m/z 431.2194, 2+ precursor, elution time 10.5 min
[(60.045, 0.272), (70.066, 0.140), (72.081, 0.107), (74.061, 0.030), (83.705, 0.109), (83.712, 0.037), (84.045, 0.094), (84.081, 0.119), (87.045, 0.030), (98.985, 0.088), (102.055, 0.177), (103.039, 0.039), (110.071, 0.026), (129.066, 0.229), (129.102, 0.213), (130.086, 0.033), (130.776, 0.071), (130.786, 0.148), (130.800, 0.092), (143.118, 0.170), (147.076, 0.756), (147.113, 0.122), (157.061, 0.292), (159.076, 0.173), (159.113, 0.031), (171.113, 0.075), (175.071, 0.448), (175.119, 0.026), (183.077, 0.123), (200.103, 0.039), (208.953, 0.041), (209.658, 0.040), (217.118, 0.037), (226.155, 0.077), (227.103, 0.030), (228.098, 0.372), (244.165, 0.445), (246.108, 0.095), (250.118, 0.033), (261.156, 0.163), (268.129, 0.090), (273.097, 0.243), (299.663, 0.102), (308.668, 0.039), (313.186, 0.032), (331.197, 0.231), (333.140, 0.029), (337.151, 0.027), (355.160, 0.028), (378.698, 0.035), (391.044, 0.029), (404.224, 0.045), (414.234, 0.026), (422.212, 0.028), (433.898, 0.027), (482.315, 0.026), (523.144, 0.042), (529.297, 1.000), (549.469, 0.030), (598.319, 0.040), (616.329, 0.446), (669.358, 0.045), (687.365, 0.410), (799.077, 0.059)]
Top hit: SSASPTSPK
Confidence: 99%
Elemental formula: C35H60N10O15; Monoisotopic mass: 860.4240 Da; Explained intensity: 69%; Backbone bonds with an ion: 6 of 8; Protein: Immunoglobulin alpha-2 heavy chain (P0DOX2); Location: 114-122; Precursor neutral mass: 860.424 Da
Fragment matches:
| m/z | ion |
|---|---|
| 529.297 | y5 |
| 147.076 | a2 |
| 175.071 | b2 |
| 616.329 | y6 |
| 244.165 | y2 |
| 687.365 | y7 |
| 228.098 | b3-18 |
| 157.061 | b2-18 |
| 60.045 | a1 |
| 331.197 | y3 |
| 129.102 | y1-18 |
| 159.076 | internal SA |
| 70.066 | immonium P |
| 147.113 | y1 |
| 84.081 | immonium K-17 |
| 299.663 | y6-18(2+) |
| 246.108 | b3 |
| 226.155 | y2-18 |
| 669.358 | y7-18 |
| 598.319 | y6-18 |
| 308.668 | y6(2+) |
| 378.698 | y8-18(2+) |
| 130.086 | y1-17 |
| 313.186 | y3-18 |
| 74.061 | immonium T |
| 333.140 | b4 |
| 422.212 | parent-18(2+) |
| 414.234 | y4-18 |

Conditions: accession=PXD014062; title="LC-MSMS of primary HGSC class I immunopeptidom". Origin (species): Homo sapiens. Experimental condition: material: ovarian tumor tissue; clinical group: high-grade serous ovarian carcinoma; extract: MHC class I immunoprecipitated peptides (W6/32). Proteolytic digestion was not part of the sample preparation. The instrument used was Q Exactive HF.